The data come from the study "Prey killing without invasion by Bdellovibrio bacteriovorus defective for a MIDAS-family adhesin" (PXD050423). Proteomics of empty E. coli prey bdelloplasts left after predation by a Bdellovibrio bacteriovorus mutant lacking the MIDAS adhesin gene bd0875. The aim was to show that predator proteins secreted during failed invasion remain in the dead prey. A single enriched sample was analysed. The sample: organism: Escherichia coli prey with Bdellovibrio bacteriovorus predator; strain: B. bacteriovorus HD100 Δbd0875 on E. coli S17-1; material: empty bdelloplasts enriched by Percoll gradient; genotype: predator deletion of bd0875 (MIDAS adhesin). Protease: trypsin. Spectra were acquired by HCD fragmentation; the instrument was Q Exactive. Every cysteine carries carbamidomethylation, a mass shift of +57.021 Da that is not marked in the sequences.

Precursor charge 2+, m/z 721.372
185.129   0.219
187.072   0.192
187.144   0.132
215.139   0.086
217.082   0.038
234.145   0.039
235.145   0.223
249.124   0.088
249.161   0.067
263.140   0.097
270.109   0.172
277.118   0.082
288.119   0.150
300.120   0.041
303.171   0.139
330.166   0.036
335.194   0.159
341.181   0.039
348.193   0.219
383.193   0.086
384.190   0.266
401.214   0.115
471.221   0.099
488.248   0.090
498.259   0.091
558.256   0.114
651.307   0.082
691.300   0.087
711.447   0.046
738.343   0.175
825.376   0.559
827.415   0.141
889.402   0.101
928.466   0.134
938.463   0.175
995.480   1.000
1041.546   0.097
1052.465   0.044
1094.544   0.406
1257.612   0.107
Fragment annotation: 995.480 = y9 | 825.376 = y7 | 1094.544 = y10 | 384.190 = y3-NH3 | 235.145 = int YV-CO | 185.129 = b2 | 348.193 = b3 | 938.463 = y8 | 738.343 = y6 | 401.214 = y3 | 1257.612 = y11 | 471.221 = y4-NH3 | 263.140 = int YV | 488.248 = y4 | 651.307 = y5
Best match: ALYVGISSYSPER
Assignment confidence: 99%
Mods: none
Formula: C65H100N16O21
Backbone bonds with an ion: 9 of 12
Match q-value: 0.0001
Measured neutral mass: 1440.729 Da
Stretches of unproven order: A1-L2, P11-R13